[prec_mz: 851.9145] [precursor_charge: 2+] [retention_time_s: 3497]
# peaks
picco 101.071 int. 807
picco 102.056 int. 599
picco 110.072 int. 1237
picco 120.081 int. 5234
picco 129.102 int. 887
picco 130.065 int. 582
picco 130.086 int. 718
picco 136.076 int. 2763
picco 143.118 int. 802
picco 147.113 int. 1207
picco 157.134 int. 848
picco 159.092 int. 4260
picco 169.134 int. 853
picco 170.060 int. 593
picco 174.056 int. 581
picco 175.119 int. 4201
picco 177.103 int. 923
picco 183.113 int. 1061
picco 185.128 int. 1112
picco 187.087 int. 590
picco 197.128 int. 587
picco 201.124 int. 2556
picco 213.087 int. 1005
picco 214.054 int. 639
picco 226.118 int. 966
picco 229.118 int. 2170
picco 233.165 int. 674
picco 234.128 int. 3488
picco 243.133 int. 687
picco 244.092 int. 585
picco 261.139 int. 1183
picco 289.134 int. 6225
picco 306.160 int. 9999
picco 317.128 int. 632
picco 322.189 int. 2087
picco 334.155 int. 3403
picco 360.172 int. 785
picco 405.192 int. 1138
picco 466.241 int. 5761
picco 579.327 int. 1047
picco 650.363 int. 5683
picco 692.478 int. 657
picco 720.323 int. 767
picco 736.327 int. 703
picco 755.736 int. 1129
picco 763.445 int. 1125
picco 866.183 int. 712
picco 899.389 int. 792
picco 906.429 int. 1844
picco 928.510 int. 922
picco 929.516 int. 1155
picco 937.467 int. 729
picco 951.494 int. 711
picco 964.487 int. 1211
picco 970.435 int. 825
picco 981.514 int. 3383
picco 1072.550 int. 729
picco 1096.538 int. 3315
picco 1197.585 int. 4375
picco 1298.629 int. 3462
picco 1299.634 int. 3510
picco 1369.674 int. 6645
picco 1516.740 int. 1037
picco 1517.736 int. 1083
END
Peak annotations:
m/z 175.119: y1
m/z 466.241: y3
m/z 579.327: y4
m/z 650.363: y5
m/z 763.445: y6
m/z 981.514: y7
m/z 1096.538: y8
m/z 1197.585: y9
m/z 1298.629: y10
m/z 1369.674: y11
m/z 1516.740: y12
m/z 334.155: b2
m/z 405.192: b3
m/z 964.487: y7-NH3
m/z 306.160: a2
m/z 157.134: internal IA-CO
m/z 185.128: internal IA
m/z 101.071: immonium Q
m/z 120.081: immonium F
m/z 136.076: immonium Y
m/z 159.092: immonium W
m/z 1299.634: y10 iso1
m/z 1517.736: y12 iso1
Assignment: WFATTDW[Dioxidation]IAIYQR
How sure: 90%
Competing matches: none found
PTMs: dioxidation on W7
Chemical formula: C81H111N19O22
Bond coverage: 11 of 12
Measured neutral mass: 1701.814 Da
Residues the ladder does not order: Y11-Q12

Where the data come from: The sample: material: SDS-PAGE gel band of immunoprecipitate; treatment: immunoprecipitation with monoclonal antibody; extract: antibody pull-down, in-gel digest. The protein sample was treated with trypsin for digestion. Note that fragmentation was by HCD.